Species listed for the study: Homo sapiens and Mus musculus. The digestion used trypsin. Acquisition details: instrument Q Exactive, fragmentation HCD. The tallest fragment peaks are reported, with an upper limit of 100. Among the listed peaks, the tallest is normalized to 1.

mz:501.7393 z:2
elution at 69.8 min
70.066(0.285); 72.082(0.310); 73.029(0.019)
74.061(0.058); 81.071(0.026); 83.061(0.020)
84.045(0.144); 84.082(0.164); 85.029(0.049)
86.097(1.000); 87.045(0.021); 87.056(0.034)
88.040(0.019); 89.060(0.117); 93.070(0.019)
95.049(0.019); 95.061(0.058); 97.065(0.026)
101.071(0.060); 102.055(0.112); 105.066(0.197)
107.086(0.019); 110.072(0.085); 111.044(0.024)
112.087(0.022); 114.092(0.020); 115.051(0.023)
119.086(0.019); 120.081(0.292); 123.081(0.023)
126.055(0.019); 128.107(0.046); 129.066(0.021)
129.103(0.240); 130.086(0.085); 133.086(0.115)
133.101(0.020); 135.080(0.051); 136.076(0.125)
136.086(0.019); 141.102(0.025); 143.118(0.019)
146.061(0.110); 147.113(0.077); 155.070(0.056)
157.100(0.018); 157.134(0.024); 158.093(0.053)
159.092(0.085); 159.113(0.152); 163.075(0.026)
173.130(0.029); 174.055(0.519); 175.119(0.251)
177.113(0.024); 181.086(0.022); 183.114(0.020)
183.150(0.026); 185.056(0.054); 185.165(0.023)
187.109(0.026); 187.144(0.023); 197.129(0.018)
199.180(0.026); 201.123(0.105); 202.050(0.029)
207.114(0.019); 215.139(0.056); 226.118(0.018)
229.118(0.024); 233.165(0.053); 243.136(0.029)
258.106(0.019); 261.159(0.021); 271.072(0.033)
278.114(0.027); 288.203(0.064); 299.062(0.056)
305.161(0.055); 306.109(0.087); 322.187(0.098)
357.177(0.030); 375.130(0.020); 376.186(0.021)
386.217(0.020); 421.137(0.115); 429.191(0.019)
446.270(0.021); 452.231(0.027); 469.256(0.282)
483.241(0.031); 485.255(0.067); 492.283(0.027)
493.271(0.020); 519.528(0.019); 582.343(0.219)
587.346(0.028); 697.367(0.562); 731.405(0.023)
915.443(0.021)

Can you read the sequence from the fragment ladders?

The precursor, m/z 501.7393 with charge state 2+, has neutral mass 1001.464 Da.

Reading from the C-terminal end, the y series starts at water plus a proton (19.018):
y1 175.119: +156.101 = R
y2 322.187: +147.068 = F
y3 469.256: +147.069 = F
y4 582.343: +113.087 = L/I
y5 697.367: +115.024 = D
y? 915.443: +218.076 = a gap that fits A + M(+15.99), or M + S (order open)
From the final y ion to the full peptide (MH+): 87.03 = S

The b ladder begins at 1.007 (a proton) and is read from the N-terminus:
b? 306.109: +305.102 = unidentified residues
b? 421.137: +115.028 = D

From these steps alone: S<218.076>DLFFR. Any L could be I.

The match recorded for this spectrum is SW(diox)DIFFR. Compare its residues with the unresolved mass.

- W(diox): calculated 218.069, observed 218.076
The peptide's calculated mass is 1001.461 Da.

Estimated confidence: highly likely
Assigned peaks:
immonium L/I	86.097
immonium D	88.040
immonium R-NH3	112.087
immonium F	120.081
y1-NH3	158.093
immonium W	159.092
y1	175.119
a2	278.114
y2-NH3	305.161
b2	306.109
y2	322.187
int DIF	376.186
b3	421.137
y3-NH3	452.231
y3	469.256
y4	582.343
y5	697.367
y6	915.443